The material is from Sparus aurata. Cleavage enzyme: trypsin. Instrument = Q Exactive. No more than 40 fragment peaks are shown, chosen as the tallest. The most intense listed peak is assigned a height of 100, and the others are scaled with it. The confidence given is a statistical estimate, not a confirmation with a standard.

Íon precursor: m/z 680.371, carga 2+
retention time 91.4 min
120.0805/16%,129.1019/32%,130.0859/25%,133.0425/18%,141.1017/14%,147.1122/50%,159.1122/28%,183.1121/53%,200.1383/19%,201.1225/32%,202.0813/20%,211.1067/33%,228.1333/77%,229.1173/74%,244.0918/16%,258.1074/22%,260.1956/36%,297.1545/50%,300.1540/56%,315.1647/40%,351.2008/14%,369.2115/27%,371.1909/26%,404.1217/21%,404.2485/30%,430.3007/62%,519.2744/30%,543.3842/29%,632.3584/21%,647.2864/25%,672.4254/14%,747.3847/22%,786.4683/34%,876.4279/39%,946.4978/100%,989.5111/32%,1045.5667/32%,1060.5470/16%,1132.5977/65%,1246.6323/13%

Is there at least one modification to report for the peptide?
Yes. To report: carbamidomethylation on C5.

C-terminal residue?
K (lysine).

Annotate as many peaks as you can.
147.1122  y(1)
260.1956  y(2)
430.3007  y(4)
543.3842  y(5)
672.4254  y(6)
786.4683  y(7)
946.4978  y(8)
1045.5667  y(9)
1132.5977  y(10)
1246.6323  y(11)
228.1333  b(2)
315.1647  b(3)
129.1019  y(1)-18
130.0859  y(1)-17
211.1067  b(2)-17
297.1545  b(3)-18
200.1383  a(2)
202.0813  NS internal
244.0918  NE internal
300.1540  EIG internal
404.1217  C(cam)NE internal
133.0425  imm C(cam)

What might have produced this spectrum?
LNSVC(cam)NEIGLLK 99%